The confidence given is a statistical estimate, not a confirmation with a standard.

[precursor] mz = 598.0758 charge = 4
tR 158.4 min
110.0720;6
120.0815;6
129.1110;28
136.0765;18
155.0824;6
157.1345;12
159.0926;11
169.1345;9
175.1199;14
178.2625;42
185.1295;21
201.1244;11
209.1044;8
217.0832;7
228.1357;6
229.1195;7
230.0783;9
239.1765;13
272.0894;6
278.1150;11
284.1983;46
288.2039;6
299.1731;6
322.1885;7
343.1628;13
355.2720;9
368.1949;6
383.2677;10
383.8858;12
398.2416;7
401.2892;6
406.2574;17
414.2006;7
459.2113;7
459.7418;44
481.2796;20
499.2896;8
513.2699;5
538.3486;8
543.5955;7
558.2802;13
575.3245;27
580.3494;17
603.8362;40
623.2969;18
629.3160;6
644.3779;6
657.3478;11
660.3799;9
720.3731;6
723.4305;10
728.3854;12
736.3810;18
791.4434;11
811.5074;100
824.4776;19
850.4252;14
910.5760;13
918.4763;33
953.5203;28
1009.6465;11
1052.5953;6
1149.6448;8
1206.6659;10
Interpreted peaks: 284.1983 = int VAI, 603.8362 = y11 2+, 953.5203 = y8, 575.3245 = y10 2+, 824.4776 = y7, 175.1199 = y1, 558.2802 = b5, 343.1628 = int IND, 383.8858 = y10 3+, 728.3854 = b7, 657.3478 = b6, 383.2677 = int VVAI, 1206.6659 = y11, 723.4305 = y6, 660.3799 = y12 2+, 1149.6448 = y10, 538.3486 = y4, 322.1885 = int AHL, 414.2006 = int AIND, 217.0832 = b2, 398.2416 = int VAIN, 459.2113 = b4, 1052.5953 = y9, 299.1731 = int AIN, 288.2039 = y2, 110.0720 = imm(H), 401.2892 = y3
Match: TDIEVVAINDLGPVETNAHLLR, confident
Calculated monoisotopic mass: 2388.2649 Da
Mass error: +3.8 ppm
Matched intensity: 37%
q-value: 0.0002

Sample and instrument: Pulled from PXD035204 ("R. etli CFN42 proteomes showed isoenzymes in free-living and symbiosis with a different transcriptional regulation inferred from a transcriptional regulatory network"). Sample source (organism): Rhizobium etli CFN 42. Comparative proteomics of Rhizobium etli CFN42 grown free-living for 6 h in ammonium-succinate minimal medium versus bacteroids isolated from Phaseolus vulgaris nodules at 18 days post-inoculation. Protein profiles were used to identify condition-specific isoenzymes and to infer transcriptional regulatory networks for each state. Sample conditions: strain: CFN42; material: bacteroids from root nodules; setting: symbiosis with Phaseolus vulgaris; time: 18 days post-inoculation. Digestion of the proteins employed trypsin. How were the spectra acquired? On LTQ, using HCD.